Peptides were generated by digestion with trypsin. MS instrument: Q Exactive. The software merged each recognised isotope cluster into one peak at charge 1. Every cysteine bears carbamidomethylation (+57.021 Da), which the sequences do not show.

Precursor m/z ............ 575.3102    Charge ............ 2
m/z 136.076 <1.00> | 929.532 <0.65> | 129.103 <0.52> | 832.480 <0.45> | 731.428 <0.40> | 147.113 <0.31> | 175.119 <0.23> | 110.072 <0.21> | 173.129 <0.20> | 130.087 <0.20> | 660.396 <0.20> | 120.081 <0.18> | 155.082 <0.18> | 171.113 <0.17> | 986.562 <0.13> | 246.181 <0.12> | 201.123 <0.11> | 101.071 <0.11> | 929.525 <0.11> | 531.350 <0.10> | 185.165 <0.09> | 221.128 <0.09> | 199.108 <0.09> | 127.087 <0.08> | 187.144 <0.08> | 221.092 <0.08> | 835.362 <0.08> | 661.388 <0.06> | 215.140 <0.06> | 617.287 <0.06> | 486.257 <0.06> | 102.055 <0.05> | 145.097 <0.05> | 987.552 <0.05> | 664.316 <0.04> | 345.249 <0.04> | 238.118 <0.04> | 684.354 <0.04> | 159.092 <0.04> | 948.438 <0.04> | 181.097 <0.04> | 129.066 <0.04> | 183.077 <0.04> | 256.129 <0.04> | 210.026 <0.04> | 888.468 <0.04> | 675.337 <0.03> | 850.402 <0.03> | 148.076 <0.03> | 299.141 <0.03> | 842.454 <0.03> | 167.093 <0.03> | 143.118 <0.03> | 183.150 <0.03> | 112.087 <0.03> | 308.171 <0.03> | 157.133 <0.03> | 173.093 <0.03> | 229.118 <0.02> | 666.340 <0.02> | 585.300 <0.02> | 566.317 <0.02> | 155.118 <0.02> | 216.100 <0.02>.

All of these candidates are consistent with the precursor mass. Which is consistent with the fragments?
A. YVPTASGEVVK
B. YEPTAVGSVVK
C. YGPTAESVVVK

Answer: C

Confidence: 99%
Assigned peaks:
y1: 147.113
y2: 246.181
y3: 345.249
y5: 531.350
y6: 660.396
y7: 731.428
y8: 832.480
y9: 929.532
y10: 986.562
b2: 221.092
y1-H2O: 129.103
y1-NH3: 130.087
internal-GP-CO: 127.087
internal-TA-CO: 145.097
internal-GP: 155.082
internal-PT-CO: 171.113
internal-TA: 173.093
internal-PT-H2O: 181.097
internal-PT: 199.108
internal-GPT-H2O: 238.118
internal-GPT: 256.129
Imm-E: 102.055
Imm-Y: 136.076